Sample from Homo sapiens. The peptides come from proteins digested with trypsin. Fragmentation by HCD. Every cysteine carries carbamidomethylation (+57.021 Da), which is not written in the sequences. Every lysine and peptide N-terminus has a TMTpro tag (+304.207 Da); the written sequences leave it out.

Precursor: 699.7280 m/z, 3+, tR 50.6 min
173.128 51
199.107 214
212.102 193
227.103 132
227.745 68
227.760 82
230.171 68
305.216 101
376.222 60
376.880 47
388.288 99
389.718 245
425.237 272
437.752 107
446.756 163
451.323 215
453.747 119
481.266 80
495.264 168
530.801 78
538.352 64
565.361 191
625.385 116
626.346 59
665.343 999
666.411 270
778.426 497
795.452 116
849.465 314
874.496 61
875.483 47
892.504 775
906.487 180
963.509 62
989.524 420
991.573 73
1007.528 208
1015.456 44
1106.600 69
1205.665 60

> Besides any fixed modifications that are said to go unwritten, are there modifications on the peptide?
No, nothing to report.

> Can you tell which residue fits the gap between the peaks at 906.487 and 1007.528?
They sit 101.041 apart, and that matches threonine (T) (residue mass 101.048).

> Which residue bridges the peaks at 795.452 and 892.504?
A difference of 97.052 is observed; it matches proline (P), residue mass 97.053.

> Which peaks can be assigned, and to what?
199.107: internal-PE-CO, 227.103: internal-PE, 305.216: intact tag, 389.718: y4-NH3++, 425.237: internal-VVPE, 437.752: y5-H2O++, 446.756: y5++, 451.323: y1+, 565.361: y2+, 665.343: b4+, 666.411: y3+, 778.426: b5+, 795.452: y4+, 849.465: b6+, 874.496: y5-H2O+, 875.483: y5-NH3+, 892.504: y5+, 906.487: b7+, 989.524: b8-H2O+, 991.573: y6+, 1007.528: b8+, 1106.600: b9+, 1205.665: b10+

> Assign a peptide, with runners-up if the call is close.
1) STGDIAGTVVPETNK: near certain

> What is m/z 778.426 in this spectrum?
It is b5+ at m/z 778.426: the first 5 residues (STGDI), charge 1+.

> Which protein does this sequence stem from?
Tight junction protein 2 (TJP2, Q9UDY2), residues 461 to 475.

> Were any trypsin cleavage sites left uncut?
None present.